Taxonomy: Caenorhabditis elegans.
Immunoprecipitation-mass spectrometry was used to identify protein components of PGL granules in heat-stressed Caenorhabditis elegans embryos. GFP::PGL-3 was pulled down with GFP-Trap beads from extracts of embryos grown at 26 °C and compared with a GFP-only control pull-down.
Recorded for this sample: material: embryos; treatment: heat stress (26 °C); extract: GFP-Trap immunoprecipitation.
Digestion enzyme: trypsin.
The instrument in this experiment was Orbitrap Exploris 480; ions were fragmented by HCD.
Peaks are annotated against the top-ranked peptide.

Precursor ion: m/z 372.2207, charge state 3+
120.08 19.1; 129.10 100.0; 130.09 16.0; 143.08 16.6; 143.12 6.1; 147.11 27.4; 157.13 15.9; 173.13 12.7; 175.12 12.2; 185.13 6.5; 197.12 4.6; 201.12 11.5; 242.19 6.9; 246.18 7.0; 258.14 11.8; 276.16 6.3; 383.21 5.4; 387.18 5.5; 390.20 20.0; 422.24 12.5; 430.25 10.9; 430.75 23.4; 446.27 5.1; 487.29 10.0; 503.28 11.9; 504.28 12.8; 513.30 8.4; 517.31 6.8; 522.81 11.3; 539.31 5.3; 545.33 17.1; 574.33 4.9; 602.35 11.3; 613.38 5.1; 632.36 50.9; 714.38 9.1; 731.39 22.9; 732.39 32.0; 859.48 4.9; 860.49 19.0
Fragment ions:
129.10: y1-H2O
147.11: y1
731.39: y6
390.20: y3
143.08: b2
130.09: y1-NH3
503.28: y4
258.14: y2-H2O
602.35: y5
430.25: y7^2
513.30: b5
276.16: y2
859.48: y7
Top candidate: AALKEVLNEK (0.99)
PTMs: none
Chemical formula: C49H87N13O16
Matched intensity: 44%
Bond coverage: 8 of 9
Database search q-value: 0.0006
From protein: Lysosome-Related Organelle protein (lro-1, Q23179)
Order not shown by the fragments: none